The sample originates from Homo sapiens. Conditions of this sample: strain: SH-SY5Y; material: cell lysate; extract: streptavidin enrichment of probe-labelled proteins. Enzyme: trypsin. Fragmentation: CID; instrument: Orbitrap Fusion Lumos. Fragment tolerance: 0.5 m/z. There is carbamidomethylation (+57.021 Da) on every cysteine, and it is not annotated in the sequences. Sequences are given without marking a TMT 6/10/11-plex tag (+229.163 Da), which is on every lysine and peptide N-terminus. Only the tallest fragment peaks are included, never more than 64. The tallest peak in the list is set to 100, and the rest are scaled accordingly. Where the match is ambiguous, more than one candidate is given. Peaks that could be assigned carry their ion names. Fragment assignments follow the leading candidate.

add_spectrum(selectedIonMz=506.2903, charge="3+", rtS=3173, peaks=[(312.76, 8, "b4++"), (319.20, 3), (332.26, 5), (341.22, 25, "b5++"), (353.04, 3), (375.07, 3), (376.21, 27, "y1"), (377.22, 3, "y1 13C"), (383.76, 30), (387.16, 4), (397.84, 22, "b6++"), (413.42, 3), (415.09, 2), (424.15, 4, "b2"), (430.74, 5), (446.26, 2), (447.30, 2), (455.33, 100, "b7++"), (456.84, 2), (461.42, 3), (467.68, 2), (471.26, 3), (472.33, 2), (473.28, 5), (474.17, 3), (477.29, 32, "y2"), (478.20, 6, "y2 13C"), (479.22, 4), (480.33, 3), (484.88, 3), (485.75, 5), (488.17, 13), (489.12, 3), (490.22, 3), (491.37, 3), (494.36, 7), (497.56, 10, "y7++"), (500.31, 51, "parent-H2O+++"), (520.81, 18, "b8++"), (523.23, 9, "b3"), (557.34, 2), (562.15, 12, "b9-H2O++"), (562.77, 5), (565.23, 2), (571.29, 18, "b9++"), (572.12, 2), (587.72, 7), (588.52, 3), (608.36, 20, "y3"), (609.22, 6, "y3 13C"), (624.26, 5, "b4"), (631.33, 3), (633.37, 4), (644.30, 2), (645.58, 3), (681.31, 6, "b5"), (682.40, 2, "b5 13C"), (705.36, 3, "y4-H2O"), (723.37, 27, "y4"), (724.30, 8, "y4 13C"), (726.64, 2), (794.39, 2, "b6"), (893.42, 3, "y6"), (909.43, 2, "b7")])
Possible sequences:
- GHVTGIDMTK [99%]
Mods: only the fixed ones
Molecular formula: C60[13C]8H115N15[15N]2O19S
Matched intensity: 73%